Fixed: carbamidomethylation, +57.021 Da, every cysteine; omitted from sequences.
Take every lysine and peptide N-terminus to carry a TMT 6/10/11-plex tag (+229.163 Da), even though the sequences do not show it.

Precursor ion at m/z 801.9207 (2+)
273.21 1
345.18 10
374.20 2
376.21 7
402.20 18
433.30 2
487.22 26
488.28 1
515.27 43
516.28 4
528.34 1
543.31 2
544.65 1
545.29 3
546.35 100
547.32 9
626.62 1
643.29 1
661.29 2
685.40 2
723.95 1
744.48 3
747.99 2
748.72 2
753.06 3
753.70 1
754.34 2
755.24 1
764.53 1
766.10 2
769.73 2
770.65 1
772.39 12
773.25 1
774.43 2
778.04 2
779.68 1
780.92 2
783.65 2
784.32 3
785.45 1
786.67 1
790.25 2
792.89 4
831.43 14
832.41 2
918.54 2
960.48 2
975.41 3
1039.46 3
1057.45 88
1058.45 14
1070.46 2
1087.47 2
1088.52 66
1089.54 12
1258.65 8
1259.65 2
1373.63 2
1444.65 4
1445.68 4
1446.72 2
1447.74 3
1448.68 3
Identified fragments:
- 345.18: b_1+
- 374.20: a_2+
- 376.21: y_1+
- 402.20: b_2+
- 433.30: y_2+
- 487.22: a_3+
- 515.27: b_3+
- 516.28: b_3+ isotope
- 546.35: y_3+
- 547.32: y_3+ isotope
- 744.48: a_6+
- 754.34: b_6-H2O+
- 755.24: b_6-H2O+ isotope
- 772.39: b_6+
- 773.25: b_6+ isotope
- 792.89: precursor-H2O++
- 831.43: y_6+
- 832.41: y_6+ isotope
- 918.54: y_7+
- 975.41: y_8+
- 1039.46: b_9-H2O+
- 1057.45: b_9+
- 1058.45: b_9+ isotope
- 1070.46: y_9-H2O+
- 1088.52: y_9+
- 1089.54: y_9+ isotope
- 1258.65: y_11+
- 1259.65: y_11+ isotope
Top hit: DGIP(ox)GSP(ox)GDP(ox)GK
Estimated probability: 75%
Neutral mass: 1601.827 Da

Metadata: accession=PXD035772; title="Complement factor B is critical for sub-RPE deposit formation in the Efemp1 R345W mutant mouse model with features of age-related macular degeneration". The sample under study is from Mus musculus. The study tests whether alternative complement pathway factor B (Cfb) is needed for sub-RPE deposit formation in Efemp1 R345W knock-in mice, a model with features of age-related macular degeneration. Eye proteomes from aged mice of different genotypes were compared by TMT11 multiplexed quantitative proteomics. All runs are fractions of one pooled labelled sample. For digestion, trypsin was used. Fragmentation by CID; spectra measured on Orbitrap Fusion Lumos. Expect fragment mass errors of up to 0.5 m/z.